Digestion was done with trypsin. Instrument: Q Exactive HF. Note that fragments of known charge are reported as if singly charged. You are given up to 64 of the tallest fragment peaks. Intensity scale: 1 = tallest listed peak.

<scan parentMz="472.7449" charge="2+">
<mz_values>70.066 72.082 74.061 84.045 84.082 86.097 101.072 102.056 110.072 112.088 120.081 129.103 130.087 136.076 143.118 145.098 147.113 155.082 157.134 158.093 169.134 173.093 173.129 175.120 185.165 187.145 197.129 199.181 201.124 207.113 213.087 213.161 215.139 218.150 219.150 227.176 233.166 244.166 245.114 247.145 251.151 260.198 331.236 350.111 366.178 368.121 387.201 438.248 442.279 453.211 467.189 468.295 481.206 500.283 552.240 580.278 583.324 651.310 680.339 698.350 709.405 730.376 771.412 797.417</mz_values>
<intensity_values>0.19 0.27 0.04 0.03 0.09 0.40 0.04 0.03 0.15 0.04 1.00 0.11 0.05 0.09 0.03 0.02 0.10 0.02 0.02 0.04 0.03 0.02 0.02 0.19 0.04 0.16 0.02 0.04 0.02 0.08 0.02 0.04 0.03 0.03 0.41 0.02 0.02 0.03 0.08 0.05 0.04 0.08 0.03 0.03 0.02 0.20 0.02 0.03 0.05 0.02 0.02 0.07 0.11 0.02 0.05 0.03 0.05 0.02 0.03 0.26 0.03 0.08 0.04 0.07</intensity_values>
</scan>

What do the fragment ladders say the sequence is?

Since the precursor at m/z 472.7449 has charge 2+, its neutral mass is 943.475 Da.

Reading the y ions from the C-terminus, with water plus a proton (19.018) as the start:
y1 147.113: +128.095 = K
y2 218.150: +71.037 = A
y3 331.236: +113.086 = L/I
y4 468.295: +137.059 = H
y5 583.324: +115.029 = D
y6 698.350: +115.026 = D
y7 797.417: +99.067 = V
Subtracting the last y ion from MH+: 147.07 = F

The match is FVDDHLAK (calculated mass 943.476 Da). The ladders do not distinguish L from I.

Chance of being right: 0.99
Assignments: 72.08 imm(V), 84.08 imm(K-17), 86.10 imm(L/I), 110.07 imm(H), 120.08 imm(F), 129.10 y1-18, 130.09 y1-17, 147.11 y1, 201.12 y2-17, 218.15 y2, 219.15 a2, 247.15 b2, 251.15 int HL, 331.24 y3, 366.18 int DHL, 368.12 int DDH, 467.19 int VDDH, 468.30 y4, 481.21 int DDHL, 583.32 y5, 680.34 y6-18, 698.35 y6, 797.42 y7